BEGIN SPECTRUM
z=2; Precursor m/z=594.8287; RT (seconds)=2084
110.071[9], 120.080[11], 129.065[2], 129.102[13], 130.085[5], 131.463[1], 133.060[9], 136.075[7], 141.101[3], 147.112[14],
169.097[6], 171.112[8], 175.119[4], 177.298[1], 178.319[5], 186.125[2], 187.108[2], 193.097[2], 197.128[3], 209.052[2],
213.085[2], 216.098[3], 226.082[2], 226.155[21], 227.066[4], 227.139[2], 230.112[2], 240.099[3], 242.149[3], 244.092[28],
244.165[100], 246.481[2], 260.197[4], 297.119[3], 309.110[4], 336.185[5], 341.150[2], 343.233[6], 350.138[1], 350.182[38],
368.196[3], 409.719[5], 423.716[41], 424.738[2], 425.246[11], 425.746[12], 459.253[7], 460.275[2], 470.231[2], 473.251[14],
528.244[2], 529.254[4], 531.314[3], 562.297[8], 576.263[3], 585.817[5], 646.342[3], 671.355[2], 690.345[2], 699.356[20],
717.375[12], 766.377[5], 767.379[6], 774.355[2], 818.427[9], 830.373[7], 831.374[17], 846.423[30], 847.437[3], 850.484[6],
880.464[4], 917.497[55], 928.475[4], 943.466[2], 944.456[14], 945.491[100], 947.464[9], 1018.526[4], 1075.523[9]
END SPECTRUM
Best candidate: REYLHFVPK
Estimated confidence: highly likely
Modifications: none
Mass error: -1.9 ppm
Intensity explained: 65%
Backbone bonds with an ion: 5 of 8
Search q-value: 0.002
Annotation: 110.071: H immonium; 120.080: F immonium; 129.102: y1-H2O; 130.085: y1-NH3; 136.075: Y immonium; 147.112: y1; 197.128: internal VP; 226.155: y2-H2O; 227.139: y2-NH3; 244.165: y2; 343.233: y3; 350.182: b5++; 423.716: b6++; 473.251: b7++; 562.297: b4; 585.817: prec-H2O++; 699.356: b5; 818.427: a6; 846.423: b6; 917.497: a7; 928.475: b7-NH3; 945.491: b7

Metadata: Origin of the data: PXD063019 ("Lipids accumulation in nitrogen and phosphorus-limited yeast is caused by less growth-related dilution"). Organisms in this study: Yarrowia lipolytica and Rhodotorula toruloides. Conditions of this sample: strain: IFO0880; material: cells; method: label-free data-dependent acquisition, Orbitrap Fusion Lumos. The digestion used trypsin. Spectra were acquired by HCD fragmentation.